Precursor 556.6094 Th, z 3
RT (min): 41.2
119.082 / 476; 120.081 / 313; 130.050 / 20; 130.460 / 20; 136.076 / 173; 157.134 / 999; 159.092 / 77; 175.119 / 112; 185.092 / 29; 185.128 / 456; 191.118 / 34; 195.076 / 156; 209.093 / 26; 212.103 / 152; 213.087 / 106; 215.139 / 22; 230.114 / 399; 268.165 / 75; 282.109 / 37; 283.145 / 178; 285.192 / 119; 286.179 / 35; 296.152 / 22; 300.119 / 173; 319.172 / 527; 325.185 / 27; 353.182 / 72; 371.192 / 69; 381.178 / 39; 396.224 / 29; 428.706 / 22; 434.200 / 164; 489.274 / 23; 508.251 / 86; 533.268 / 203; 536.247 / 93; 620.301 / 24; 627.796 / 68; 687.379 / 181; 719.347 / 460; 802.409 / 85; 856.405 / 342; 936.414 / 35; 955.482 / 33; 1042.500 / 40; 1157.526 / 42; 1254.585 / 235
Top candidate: AITQPDSVHWVDGSR (50%); alternatively ALTQPDSVHWVDGSR (50%)
Mass alone cannot separate the I and L versions.
Measured neutral mass: 1666.806 Da
Peaks accounted for under the best match:
- y1, 175.119
- y3, 319.172
- y4, 434.200
- y5, 533.268
- y6, 719.347
- y7, 856.405
- y7(2+), 428.706
- y8, 955.482
- y9, 1042.500
- y10, 1157.526
- y11, 1254.585
- y11(2+), 627.796
- b2, 185.128
- b3, 286.179
- y4-17(2+), 209.093
- b3-18, 268.165
- b4-18, 396.224
- a2, 157.134
- internal PD-28, 185.092
- internal TQ-18, 212.103
- internal PD, 213.087
- internal IT, 215.139
- internal TQ, 230.114
- internal PDS-18, 282.109
- internal PDS, 300.119
- internal PDSVH, 536.247
- immonium W, 159.092

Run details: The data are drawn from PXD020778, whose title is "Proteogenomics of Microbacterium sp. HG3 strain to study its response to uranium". Organism(s): Microbacterium sp. Experimental condition: strain: HG3. Digested with trypsin. Recorded on Q Exactive HF.